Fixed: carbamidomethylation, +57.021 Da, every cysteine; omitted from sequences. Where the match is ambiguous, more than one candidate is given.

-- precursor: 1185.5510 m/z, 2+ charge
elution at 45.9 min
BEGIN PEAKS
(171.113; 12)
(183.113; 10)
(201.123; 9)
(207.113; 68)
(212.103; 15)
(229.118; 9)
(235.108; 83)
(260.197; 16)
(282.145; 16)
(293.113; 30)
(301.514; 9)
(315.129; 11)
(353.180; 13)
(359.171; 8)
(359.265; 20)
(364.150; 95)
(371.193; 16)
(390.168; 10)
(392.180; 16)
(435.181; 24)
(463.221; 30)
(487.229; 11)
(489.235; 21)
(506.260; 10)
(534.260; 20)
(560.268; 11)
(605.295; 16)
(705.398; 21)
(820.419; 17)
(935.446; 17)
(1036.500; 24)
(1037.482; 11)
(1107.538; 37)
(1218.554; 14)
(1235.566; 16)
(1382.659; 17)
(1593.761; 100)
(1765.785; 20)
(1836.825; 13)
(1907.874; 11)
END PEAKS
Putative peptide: AYEVAAGDPNFQATDDCSVVLK (prob. 0.99)
PTMs: only the fixed ones | Molecular formula: C102H156N26O37S | Precursor mass error: +1.2 ppm | Intensity explained: 85% | Bond coverage: 14 of 21 | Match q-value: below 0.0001 | Protein: 2-C-methyl-D-erythritol 4-phosphate cytidylyltransferase (ispD, A0ABY6I547) | Location: 191-212 | Species: Streptomyces peucetius
Explained peaks: 1593.761 -> y14, 364.150 -> b3, 235.108 -> b2, 207.113 -> a2, 1107.538 -> y10, 463.221 -> b4, 293.113 -> int(YE), 1036.500 -> y9, 705.398 -> y6, 534.260 -> b5, 1765.785 -> y16, 359.265 -> y3, 820.419 -> y7, 1382.659 -> y12, 935.446 -> y8, 371.193 -> int(EVAA), 392.180 -> int(YEV), 260.197 -> y2, 605.295 -> b6, 212.103 -> int(PN), 1218.554 -> y11-NH3, 1836.825 -> y17, 171.113 -> int(VA), 315.129 -> int(AAGD), 487.229 -> int(PNFQ), 1907.874 -> y18, 506.260 -> a5, 201.123 -> int(EV-CO), 229.118 -> int(EV), 359.171 -> int(PNF)

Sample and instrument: Organism: Streptomyces peucetius subsp. caesius. The peptides come from proteins digested with trypsin. Precursors were fragmented using HCD; instrument: Q Exactive HF.